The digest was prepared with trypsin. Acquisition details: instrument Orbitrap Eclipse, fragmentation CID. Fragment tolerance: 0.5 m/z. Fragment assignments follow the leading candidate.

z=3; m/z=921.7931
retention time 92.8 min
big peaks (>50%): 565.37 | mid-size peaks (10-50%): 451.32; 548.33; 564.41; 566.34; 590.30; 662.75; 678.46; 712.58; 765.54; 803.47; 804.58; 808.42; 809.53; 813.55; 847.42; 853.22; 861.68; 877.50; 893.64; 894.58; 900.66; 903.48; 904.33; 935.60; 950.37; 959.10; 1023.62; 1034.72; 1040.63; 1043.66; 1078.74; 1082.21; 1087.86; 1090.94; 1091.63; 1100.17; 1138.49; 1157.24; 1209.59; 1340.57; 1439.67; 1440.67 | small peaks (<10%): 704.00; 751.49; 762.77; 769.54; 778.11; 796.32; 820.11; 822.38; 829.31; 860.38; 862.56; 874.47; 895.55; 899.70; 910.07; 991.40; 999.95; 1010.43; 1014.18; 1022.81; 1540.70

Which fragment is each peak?
y1 +K(+304.21) = 451.32, y2 +N = 565.37, y3 +L = 678.46, y4 +S = 765.54, y5 +E = 894.58, y6 +E = 1023.62, y10^2+ = 712.58, y11^2+ +M = 778.11, y12^2+ +A = 813.55, y14^2+ +YQ = 959.10, y16^2+ +EQ = 1087.86, b6 = 590.30, b8 +EQ = 847.42, b9 +Y = 1010.43, b10 +Q = 1138.49, b11 +A = 1209.59, b12 +M = 1340.57, b13 +V = 1439.67, b14 +T = 1540.70, b17^2+ +SLE = 935.60, b18^2+ +E = 999.95, b19^2+ +S = 1043.66, b20^2+ +L = 1100.17, b21^2+ +N = 1157.24, y2-17 = 548.33, y15-18^2+ = 1014.18, y16-18^2+ = 1078.74, b19-18^2+ = 1034.72, b20-18^2+ = 1090.94, y13^2+ or y5-17 = 877.50, y2 isotope = 566.34, y5 isotope = 895.55, b13 isotope = 1440.67

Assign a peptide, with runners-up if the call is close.
TSTSNVEQYQAMVTSLEESLNK(+304.21)
Est. probability: 0.99
Lower-ranked matches: none

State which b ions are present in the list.
b6, b8, b9, b10, b11, b12, b13, b14, b17, b18, b19, b20 and b21.

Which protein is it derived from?
Nucleoprotein TPR (TPR, P12270), residues 957 to 978.

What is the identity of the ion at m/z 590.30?
The ion at m/z 590.30 is b6, corresponding to the first 6 residues (TSTSNV), charge 1+.

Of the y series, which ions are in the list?
y1, y2, y3, y4, y5, y6, y10, y11, y12, y14 and y16.